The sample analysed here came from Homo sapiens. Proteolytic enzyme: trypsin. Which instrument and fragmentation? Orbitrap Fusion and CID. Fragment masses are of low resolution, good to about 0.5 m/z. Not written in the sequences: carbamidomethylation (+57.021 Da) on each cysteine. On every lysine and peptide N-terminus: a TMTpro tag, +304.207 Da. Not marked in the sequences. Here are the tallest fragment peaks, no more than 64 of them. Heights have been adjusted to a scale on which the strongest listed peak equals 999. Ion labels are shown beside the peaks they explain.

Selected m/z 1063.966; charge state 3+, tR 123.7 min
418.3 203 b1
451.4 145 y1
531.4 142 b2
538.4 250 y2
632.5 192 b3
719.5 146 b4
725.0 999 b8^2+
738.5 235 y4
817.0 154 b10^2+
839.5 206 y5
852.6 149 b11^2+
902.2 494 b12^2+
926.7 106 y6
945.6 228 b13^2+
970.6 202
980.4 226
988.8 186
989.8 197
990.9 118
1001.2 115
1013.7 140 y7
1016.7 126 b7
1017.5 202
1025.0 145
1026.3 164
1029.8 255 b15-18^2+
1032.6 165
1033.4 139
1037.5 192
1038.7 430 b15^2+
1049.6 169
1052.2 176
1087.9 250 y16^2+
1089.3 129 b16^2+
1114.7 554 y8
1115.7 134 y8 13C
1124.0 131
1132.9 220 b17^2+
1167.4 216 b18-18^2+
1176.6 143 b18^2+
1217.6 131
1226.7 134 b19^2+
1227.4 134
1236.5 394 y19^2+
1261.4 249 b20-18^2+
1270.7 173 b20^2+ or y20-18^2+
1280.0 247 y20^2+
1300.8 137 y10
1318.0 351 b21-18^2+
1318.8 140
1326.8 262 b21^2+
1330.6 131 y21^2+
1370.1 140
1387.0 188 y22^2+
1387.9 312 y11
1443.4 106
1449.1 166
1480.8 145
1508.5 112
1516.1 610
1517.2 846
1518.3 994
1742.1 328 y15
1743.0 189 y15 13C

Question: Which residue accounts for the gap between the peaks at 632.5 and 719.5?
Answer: The gap amounts to 87.0; the matching residue is serine (S) at residue mass 87.0.

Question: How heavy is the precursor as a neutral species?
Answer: The neutral mass is 3188.876 Da, from (m/z − 1.00728) × 3.

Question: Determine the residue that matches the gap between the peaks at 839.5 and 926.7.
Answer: The gap comes to 87.2. The residue that fits is serine (S), residue mass 87.0.

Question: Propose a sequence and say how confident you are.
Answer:
* LLTSPSLKPSAVSSVTSSTSLSK - 99%